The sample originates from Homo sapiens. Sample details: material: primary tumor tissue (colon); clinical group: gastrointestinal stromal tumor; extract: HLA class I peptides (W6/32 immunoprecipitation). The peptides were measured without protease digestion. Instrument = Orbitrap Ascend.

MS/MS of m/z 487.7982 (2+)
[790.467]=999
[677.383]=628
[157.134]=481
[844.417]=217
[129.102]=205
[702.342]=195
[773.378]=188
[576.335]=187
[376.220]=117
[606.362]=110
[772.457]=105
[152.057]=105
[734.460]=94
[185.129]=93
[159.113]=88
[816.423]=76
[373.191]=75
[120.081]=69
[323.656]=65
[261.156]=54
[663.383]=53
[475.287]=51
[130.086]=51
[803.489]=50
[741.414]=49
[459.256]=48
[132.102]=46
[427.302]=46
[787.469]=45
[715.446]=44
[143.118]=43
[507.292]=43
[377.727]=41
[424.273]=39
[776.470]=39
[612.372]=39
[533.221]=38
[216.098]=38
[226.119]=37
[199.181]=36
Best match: AILTTVTQK, almost certain
Formula: C43H79N11O14
Calculated monoisotopic mass: 973.5808 Da
Precursor mass error: +1.1 ppm
Bond coverage: 5 of 8
Source protein: Superkiller complex protein 3 (SKIC3, Q6PGP7)
Species: Homo sapiens
Precursor neutral mass: 973.582 Da
Fragment matches: 129.102 y1-H2O | 130.086 y1-NH3 | 157.134 a2 | 185.129 b2 | 376.220 y3 | 475.287 y4 | 576.335 y5 | 677.383 y6 | 772.457 y7-H2O | 790.467 y7